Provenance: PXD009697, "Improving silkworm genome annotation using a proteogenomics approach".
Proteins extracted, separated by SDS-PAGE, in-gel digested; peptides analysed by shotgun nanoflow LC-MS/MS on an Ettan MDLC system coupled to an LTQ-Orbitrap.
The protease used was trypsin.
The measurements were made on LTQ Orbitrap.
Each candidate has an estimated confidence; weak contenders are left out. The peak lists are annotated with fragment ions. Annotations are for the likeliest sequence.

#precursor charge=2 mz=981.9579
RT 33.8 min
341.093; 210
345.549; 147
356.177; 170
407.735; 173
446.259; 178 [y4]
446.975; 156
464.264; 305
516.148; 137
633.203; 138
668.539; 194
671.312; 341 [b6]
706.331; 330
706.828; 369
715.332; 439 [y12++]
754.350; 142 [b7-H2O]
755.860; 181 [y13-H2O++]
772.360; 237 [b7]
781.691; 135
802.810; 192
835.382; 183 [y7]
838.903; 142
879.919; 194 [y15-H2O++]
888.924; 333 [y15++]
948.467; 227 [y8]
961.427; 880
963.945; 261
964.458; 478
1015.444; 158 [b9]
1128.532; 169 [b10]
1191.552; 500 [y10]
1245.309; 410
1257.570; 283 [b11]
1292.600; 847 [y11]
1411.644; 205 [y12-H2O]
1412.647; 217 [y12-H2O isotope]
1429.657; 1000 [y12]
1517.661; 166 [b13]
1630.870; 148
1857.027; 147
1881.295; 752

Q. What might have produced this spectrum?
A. GETFVHTNELQ(deam)MEEAVK - 99%

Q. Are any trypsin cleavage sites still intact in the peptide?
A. Zero missed sites.

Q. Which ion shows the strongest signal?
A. The peak at m/z 1429.657 is assigned to y12, which represents the last 12 residues (HTNELQMEEAVK), charge 1+.

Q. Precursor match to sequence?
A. The deviation from the calculated m/z of 981.9593 is -1.4 ppm.

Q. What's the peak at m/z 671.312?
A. m/z 671.312: b6, the first 6 residues (GETFVH), charge 1+.